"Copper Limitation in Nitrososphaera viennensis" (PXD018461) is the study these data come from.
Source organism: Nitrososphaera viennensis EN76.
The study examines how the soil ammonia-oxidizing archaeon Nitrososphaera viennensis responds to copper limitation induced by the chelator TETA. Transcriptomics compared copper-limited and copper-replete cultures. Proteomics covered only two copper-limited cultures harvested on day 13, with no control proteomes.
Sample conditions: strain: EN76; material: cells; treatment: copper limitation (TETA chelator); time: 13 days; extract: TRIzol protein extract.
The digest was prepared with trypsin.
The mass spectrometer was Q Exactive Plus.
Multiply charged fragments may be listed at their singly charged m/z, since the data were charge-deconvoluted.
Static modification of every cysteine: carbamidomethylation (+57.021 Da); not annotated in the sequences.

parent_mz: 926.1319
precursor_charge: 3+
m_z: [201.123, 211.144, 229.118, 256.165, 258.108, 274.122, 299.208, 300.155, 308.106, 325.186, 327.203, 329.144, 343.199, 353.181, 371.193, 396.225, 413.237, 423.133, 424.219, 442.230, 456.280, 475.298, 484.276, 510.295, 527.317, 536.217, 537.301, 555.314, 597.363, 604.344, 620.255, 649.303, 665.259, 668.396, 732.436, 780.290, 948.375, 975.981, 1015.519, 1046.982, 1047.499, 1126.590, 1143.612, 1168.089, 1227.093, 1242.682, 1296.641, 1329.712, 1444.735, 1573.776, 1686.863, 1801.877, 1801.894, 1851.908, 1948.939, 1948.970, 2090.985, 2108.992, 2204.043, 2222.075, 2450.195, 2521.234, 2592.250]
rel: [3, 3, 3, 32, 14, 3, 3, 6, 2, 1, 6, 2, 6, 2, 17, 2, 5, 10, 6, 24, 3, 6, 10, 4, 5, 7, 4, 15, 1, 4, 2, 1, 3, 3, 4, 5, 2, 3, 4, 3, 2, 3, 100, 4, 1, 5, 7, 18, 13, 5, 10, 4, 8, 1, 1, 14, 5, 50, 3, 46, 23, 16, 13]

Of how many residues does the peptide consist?
The peptide is 25 residues long.

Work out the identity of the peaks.
y4 475.298; y5 +E 604.344; y6 +K 732.436; y10 1143.612; y11 +V 1242.682; y12 +S 1329.712; y13 +D 1444.735; y14 +E 1573.776; y15 +L 1686.863; y16 +D 1801.894; y17 +F 1948.970; y18 +C 2108.992; y19 +I 2222.075; y20 2+ +I 1168.089; y21 +D 2450.195; y22 +A 2521.234; y23 +A 2592.250; y23 2+ 1296.641; b3 +ALA 256.165; b4 +A 327.203; b5 +D 442.230; b6 +I 555.314; b7 +I 668.396; b17 1801.877; y10-NH3 1126.590; y18-H2O 2090.985; b5-H2O 424.219; b6-H2O 537.301; a4 299.208; a6 527.317; internal DI-CO 201.123; internal DI 229.118; internal AAD 258.108; internal IC 274.122; internal ADI 300.155; internal CF 308.106; internal LAAD 371.193; internal ADII 413.237; internal CFD 423.133; internal ICFD 536.217

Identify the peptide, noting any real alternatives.
ALAADIICFDLEDSVPANEKETARK
Reliability: 99%

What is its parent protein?
Putative citrate/ citryl-CoA lyase (citE, A0A060HMJ4), residues 22 to 46.